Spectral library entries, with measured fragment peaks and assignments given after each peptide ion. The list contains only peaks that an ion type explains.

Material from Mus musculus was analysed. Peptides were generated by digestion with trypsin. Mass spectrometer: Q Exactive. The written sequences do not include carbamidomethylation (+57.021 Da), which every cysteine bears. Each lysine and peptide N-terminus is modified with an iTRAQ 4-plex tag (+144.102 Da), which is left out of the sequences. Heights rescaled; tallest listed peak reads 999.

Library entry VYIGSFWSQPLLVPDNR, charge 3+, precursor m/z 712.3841
101.071	102	imm Q
120.081	508	imm F
136.076	330	imm Y
145.108	194	intact tag
159.092	999	imm W
175.119	184	y1
183.149	338	PL-28 internal
211.144	329	PL internal
216.098	102	SQ internal
226.118	91	QP internal
244.178	141	b1
272.136	127	y2-17
289.162	802	y2
324.228	207	PLL internal
407.241	298	b2
484.215	176	y4-17
492.329	87	a3
501.241	525	y4
520.325	232	b3
577.347	236	b4
600.308	239	y5
646.368	418	b5-18
664.380	294	b5
783.454	159	a6
793.437	412	b6-18
811.448	157	b6
826.478	151	y7
923.531	853	y8
937.491	84	y16-18^2+
Posterior probability: 0.99

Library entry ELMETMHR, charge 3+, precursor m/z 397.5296
102.055	156	imm E
104.053	215	imm M
110.071	391	imm H
112.087	80	imm R-17
145.108	373	intact tag
158.092	262	y1-17
175.119	999	y1
246.157	238	a1
269.106	105	MH internal
274.152	466	b1
295.151	140	y2-17
312.178	328	y2
359.241	210	a2
387.236	602	b2
443.218	254	y3
490.281	80	a3
518.276	180	b3
544.266	170	y4
Posterior probability: 0.99

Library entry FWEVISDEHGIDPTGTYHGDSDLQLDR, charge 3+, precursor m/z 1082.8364
110.071	678	imm H
145.108	318	intact tag
175.119	516	y1
195.088	136	HG internal
264.182	137	a1
267.109	136	EH internal
292.177	343	b1
316.128	102	WE internal
324.131	116	EHG internal
423.198	239	HGID internal
478.259	131	b2
579.307	113	a3
607.300	999	b3
644.372	730	y5
672.823	118	b10^2+
678.372	99	a4
706.368	792	b4
819.451	182	b5
846.431	539	y7
961.453	96	y8
1018.479	539	y9
1021.514	186	b7
1155.531	222	y10
1674.769	185	y15
Posterior probability: 0.99